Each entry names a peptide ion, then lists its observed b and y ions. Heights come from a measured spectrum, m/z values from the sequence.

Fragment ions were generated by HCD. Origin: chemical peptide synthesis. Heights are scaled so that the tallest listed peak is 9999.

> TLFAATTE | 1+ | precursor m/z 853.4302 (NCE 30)
- 215.139		9999 "b2"
- 249.108		3501 "y2"
- 350.156		1600 "y3"
- 362.207		8100 "b3"
- 433.245		5297 "b4"
- 504.282		2800 "b5"
- 605.329		1200 "b6"

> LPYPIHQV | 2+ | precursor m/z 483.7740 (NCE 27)
- 211.144		4199 "b2"
- 246.145		600 "y2"
- 297.174		600 "y5^2"
- 374.207		1000 "b3"
- 378.706		1400 "y6^2"
- 383.204		1400 "y3"
- 425.235		1100 "b7^2"
- 427.232		9999 "y7^2"
- 471.260		200 "b4"
- 496.288		400 "y4"
- 584.344		100 "b5"
- 593.341		7997 "y5"
- 721.403		800 "b6"
- 756.404		3501 "y6"
- 853.457		1600 "y7"

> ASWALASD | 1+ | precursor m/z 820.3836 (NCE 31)
- 159.076		200 "b2"
- 221.077		700 "y2"
- 292.114		500 "y3"
- 345.156		3501 "b3"
- 405.198		1600 "y4"
- 416.193		9999 "b4"
- 476.235		1000 "y5"
- 529.277		8398 "b5"
- 600.314		6298 "b6"
- 662.314		1100 "y6"
- 687.346		1700 "b7"

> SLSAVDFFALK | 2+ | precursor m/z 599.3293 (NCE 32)
- 147.113		700 "y1"
- 201.123		5000 "b2"
- 260.197		800 "y2"
- 288.155		1200 "b3"
- 313.189		500 "y5^2"
- 331.234		1400 "y3"
- 359.193		300 "b4"
- 420.237		200 "y7^2"
- 458.261		100 "b5"
- 478.302		1200 "y4"
- 625.371		1999 "y5"
- 740.398		4199 "y6"
- 839.466		3999 "y7"
- 910.503		2300 "y8"
- 997.535		9999 "y9"

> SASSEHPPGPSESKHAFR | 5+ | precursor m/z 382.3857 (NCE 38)
- 159.076		3501 "b2"
- 175.119		5200 "y1"
- 265.645		3701 "y4^2"
- 322.187		2300 "y2"
- 329.693		300 "y5^2"
- 373.209		600 "y6^2"
- 393.224		6498 "y3"
- 437.730		200 "y7^2"
- 481.246		1200 "y8^2"
- 529.773		1500 "y9^2"
- 530.283		9999 "y4"
- 558.283		1999 "y10^2"
- 606.810		1400 "y11^2"
- 655.336		1100 "y12^2"
- 658.378		1700 "y5"
- 745.410		3200 "y6"
- 874.453		1400 "y7"
- 961.485		1999 "y8"
- 1058.538		700 "y9"
- 1115.559		1600 "y10"
- 1212.612		800 "y11"